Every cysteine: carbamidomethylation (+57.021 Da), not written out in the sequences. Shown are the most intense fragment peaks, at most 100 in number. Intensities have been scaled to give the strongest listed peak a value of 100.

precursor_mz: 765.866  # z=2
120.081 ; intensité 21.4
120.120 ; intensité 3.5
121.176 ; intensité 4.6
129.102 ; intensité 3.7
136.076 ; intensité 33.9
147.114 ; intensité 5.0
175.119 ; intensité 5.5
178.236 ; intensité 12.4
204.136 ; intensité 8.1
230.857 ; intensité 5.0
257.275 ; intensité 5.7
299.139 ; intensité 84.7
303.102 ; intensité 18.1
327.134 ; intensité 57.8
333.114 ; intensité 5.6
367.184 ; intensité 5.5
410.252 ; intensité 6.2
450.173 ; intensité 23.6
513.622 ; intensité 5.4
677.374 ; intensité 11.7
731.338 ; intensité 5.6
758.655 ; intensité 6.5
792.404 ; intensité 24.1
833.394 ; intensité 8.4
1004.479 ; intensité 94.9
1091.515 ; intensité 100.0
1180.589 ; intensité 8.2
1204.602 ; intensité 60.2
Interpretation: YYISPDDLFNQR (prob. 0.99)
Monoisotopic mass: 1529.7151 Da | Share of listed intensity explained: 78% | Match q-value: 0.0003 | From protein: Uncharacterized protein LOC113508495 (LOC113508495, A0A7E5X3Z4) | Observed mass: 1529.717 Da | Residues the ladder does not order: P5-D6, L8-Q11
Ions assigned:
- y_1, 175.119
- y_5, 677.374
- y_6, 792.404
- y_8, 1004.479
- y_9, 1091.515
- y_10, 1204.602
- b_2, 327.134
- a_2, 299.139
- immonium F, 120.081
- immonium Y, 136.076

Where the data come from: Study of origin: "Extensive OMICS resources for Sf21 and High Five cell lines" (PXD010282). Species in the dataset: Spodoptera frugiperda and Trichoplusia ni. Experimental condition: strain: High Five; material: cells; extract: tryptic peptides, high pH reversed-phase prefractionated; method: MaxQuant Andromeda peak list, HCD FTMS. The digestion used trypsin. Multiply charged fragments may be listed at their singly charged m/z, since the data were charge-deconvoluted.